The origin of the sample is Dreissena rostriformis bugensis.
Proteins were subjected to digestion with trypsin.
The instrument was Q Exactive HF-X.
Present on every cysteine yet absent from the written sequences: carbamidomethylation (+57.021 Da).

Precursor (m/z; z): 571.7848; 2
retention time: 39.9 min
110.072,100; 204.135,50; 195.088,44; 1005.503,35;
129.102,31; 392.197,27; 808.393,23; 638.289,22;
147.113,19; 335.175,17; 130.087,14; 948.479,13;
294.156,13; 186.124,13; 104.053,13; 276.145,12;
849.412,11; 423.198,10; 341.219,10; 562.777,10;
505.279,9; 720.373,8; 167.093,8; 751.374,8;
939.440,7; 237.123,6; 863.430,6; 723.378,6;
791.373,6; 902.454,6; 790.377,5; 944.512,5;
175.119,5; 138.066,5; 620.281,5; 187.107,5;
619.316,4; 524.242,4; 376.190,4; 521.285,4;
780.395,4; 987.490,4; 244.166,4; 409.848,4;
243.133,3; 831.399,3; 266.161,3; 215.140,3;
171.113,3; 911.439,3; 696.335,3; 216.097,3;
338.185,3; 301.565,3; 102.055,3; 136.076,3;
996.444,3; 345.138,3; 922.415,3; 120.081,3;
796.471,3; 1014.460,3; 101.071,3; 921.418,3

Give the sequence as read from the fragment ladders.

For the precursor at m/z 571.7848 in charge state 2+, the neutral mass is 1141.555 Da.

y series from the C-terminal end, starting value H2O + H+ (19.018):
y1 147.113: +128.095 = K
y2 204.135: +57.022 = G
y3 335.175: +131.040 = M
y4 392.197: +57.022 = G
y5 505.279: +113.082 = L/I
y6 619.316: +114.037 = N
y7 720.373: +101.057 = T
y8 849.412: +129.039 = E
y9 948.479: +99.067 = V
y10 1005.503: +57.024 = G
From the end of the y ladder to the whole peptide (MH+): 137.06 = H

b ions in order from the N-terminus, measured from a proton (1.007):
b2 195.088: +194.081 = a gap (could be G + H, in either order)
b3 294.156: +99.068 = V
b4 423.198: +129.042 = E
b5 524.242: +101.044 = T
b6 638.289: +114.047 = N
b7 751.374: +113.085 = L/I
b8 808.393: +57.019 = G
b9 939.440: +131.047 = M
MH+ - H2O - last b ion: 185.11 = a gap (could be G + K, in either order)

The peptide in the match is HGVETNLGMGK, at 1141.555 Da by calculation. The mass differences alone cannot distinguish L from I.

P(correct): 0.99
Explained peaks:
110.072: imm. H
204.135: y(2)
195.088: b(2)
1005.503: y(10)
129.102: y(1)-H2O
392.197: y(4)
808.393: b(8)
638.289: b(6)
147.113: y(1)
335.175: y(3)
130.087: y(1)-NH3
948.479: y(9)
294.156: b(3)
186.124: y(2)-H2O
104.053: imm. M
276.145: b(3)-H2O
849.412: y(8)
423.198: b(4)
562.777: precursor-H2O++
505.279: y(5)
720.373: y(7)
167.093: a(2)
751.374: b(7)
939.440: b(9)
723.378: a(7)
791.373: b(8)-NH3
790.377: b(8)-H2O
620.281: b(6)-H2O
187.107: y(2)-NH3
619.316: y(6)
524.242: b(5)
376.190: b(7)++
780.395: a(8)
987.490: y(10)-H2O
831.399: y(8)-H2O
266.161: a(3)
171.113: internal LG
911.439: a(9)
216.097: internal TN
102.055: imm. E
345.138: internal ETN
922.415: b(9)-NH3
921.418: b(9)-H2O